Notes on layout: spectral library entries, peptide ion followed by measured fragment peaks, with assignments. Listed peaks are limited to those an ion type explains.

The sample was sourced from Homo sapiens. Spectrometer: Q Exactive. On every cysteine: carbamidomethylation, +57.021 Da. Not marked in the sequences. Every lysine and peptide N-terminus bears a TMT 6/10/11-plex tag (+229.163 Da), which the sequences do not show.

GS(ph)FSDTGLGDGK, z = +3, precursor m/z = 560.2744
120.081:8.3 = F immonium
141.066:1.5 = internal-TG-H2O
143.118:24.4 = internal-GL-CO
145.061:4.5 = internal-GD-CO
159.077:4.7 = internal-TG
171.113:9.6 = internal-GL
173.056:5.7 = internal-GD
199.072:10.3 = internal-DT-H2O
217.082:3.7 = internal-DT
228.134:1.6 = internal-GLG
230.170:46.4 = whole tag
256.093:3.9 = internal-DTG-H2O
274.104:1.2 = internal-DTG
287.192:4.8 = b1
356.213:8.2 = b2-H3PO4
359.249:1.3 = y1-NH3
376.276:34.7 = y1
433.298:100.0 = y2
454.191:1.5 = b2
503.282:21.1 = b3-H3PO4
530.314:1.7 = y3-H2O
548.324:23.0 = y3
587.335:10.9 = y4-H2O
590.313:8.9 = b4-H3PO4
605.346:62.7 = y4
670.281:6.1 = b4-H2O
705.342:10.1 = b5-H3PO4
718.431:3.4 = y5
785.306:1.2 = b5-H2O
803.320:4.2 = b5
806.391:1.6 = b6-H3PO4
863.411:11.8 = b7-H3PO4
943.378:5.5 = b7-H2O
Match probability: 99%

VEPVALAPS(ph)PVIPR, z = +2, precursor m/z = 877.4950
102.055:9.7 = E immonium
112.087:5.1 = R-NH3 immonium
141.102:9.2 = internal-AP-CO
157.108:4.3 = y1-H2O
158.092:5.5 = y1-NH3
169.097:11.6 = internal-AP
169.134:10.5 = internal-PV-CO
175.119:25.7 = y1
183.149:4.6 = internal-IP-CO
197.128:10.0 = internal-PV
199.108:5.4 = internal-EP-CO
209.092:3.4 = internal-EP-H2O
211.144:3.7 = internal-IP
227.103:6.5 = internal-EP
230.170:100.0 = whole tag
254.161:3.6 = y2-H2O
255.145:23.2 = y2-NH3
268.165:3.6 = internal-PVA
272.172:49.4 = y2
301.244:27.4 = a1
329.238:40.3 = b1
385.255:9.0 = y3
430.285:14.9 = a2
458.281:58.4 = b2
555.333:4.3 = b3
581.377:43.5 = y5
626.409:4.6 = a4
654.401:9.8 = b4
697.443:3.1 = a5
725.438:14.0 = b5
747.451:14.6 = y7-H3PO4
818.485:3.1 = y8-H3PO4
828.507:13.0 = parent-H3PO4++
838.523:17.2 = b6
909.561:19.3 = b7
931.572:3.8 = y9-H3PO4
1002.605:3.7 = y10-H3PO4
1198.729:24.0 = y12-H3PO4
1327.772:6.3 = y13-H3PO4
1328.778:6.5 = y13-H3PO4 isotope
Match probability: 99%